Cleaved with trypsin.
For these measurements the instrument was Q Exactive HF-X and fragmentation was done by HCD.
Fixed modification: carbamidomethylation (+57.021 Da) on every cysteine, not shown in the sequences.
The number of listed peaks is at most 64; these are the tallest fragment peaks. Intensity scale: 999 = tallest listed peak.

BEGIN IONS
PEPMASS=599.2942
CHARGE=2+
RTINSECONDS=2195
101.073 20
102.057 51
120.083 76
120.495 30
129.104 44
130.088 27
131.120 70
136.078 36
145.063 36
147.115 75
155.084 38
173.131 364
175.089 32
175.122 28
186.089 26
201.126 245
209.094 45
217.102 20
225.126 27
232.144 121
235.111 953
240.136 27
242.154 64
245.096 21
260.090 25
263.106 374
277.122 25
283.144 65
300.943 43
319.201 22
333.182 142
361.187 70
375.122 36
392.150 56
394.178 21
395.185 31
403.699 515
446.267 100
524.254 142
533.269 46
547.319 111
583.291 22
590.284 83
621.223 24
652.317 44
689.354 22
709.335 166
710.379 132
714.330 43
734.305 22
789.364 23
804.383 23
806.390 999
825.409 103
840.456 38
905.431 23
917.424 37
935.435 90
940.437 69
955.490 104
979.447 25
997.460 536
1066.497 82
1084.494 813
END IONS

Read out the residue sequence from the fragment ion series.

The precursor at m/z 599.2942 with charge 2+ has a neutral mass of 1196.574 Da.

y ions: C-terminus first, starting mass water plus a proton (19.018):
y1 147.115: +128.097 = K
y? 333.182: +186.067 = a gap that could be W, or A + D, or E + G
y? 446.267: +113.085 = L/I
y? 547.319: +101.052 = T
y? 710.379: +163.060 = Y
y? 825.409: +115.030 = D
y? 940.437: +115.028 = D
y? 997.460: +57.023 = G
y? 1084.494: +87.034 = S
Difference between MH+ and the last y ion: 113.09 = L/I

Putting the steps together: LSGDDYTL[186.067]K. This is not a full sequence. L stands for leucine or isoleucine, which have the same mass.

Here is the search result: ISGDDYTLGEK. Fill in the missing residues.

The gap of 186.067 is GE, calculated 186.064.
Whole peptide: calculated 1196.556 Da, measured 1196.574.

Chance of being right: 0.99
Fragment ions:
147.115 → y1
333.182 → y3
446.267 → y4
547.319 → y5
710.379 → y6
825.409 → y7
940.437 → y8
997.460 → y9
1084.494 → y10
201.126 → b2
129.104 → y1-H2O
130.088 → y1-NH3
979.447 → y9-H2O
240.136 → b3-H2O
734.305 → b7-H2O
173.131 → a2
590.284 → parent-H2O++
260.090 → SGD internal
375.122 → SGDD internal
102.057 → E immonium
136.078 → Y immonium
Likely interfering peptide: DFEPGQYEGR (2+), giving y1 175.122, y2 232.144, b2 263.106, y3 361.187, b3 392.150, y4 524.254, y5 652.317, y6 709.335, y7 806.390, y8 935.435